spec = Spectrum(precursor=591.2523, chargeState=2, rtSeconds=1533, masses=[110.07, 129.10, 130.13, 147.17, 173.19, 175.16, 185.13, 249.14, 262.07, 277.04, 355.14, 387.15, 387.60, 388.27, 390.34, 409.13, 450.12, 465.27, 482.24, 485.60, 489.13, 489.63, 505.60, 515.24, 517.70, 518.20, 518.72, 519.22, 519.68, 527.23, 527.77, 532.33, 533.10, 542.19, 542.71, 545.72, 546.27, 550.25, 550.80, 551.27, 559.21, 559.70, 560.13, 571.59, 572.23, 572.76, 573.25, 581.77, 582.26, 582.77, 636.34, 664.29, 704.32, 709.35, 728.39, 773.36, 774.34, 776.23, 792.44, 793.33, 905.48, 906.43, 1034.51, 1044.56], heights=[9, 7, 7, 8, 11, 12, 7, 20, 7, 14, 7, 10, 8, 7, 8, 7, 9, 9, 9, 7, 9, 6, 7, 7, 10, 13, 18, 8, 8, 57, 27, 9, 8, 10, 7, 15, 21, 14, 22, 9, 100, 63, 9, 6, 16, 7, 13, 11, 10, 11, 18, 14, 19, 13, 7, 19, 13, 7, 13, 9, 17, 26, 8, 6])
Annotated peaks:
y1 +R: 175.16
y3 +M[Oxidation]Q: 450.12
y4 +W: 636.34
y5 +H: 773.36
y5^2: 387.15
y8 +GGF: 1034.51
y8^2: 517.70
b3 +M[Oxidation]GG: 262.07
b4 +F: 409.13
b5 +H: 546.27
a6: 704.32
p-H2O^2: 582.26
immonium H: 110.07
Rank 1: M[Oxidation]GGFHWM[Oxidation]QR
How sure: firm
Chemical formula: C51H72N16O13S2
Calculated mass: 1180.4906 Da
Mass error: -0.5 ppm
Bond coverage: 6 of 8
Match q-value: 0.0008
Precursor neutral mass: 1180.490 Da
Residues the ladder does not order: M7-Q8

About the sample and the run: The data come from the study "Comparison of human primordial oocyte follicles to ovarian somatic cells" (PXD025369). Taxonomy: Homo sapiens. Sample conditions: clinical group: ovarian surgery patients. Proteolysis was carried out with trypsin. Note that the data were acquired on Orbitrap Eclipse with HCD fragmentation. The fragment scans are low resolution (about ±0.5 m/z).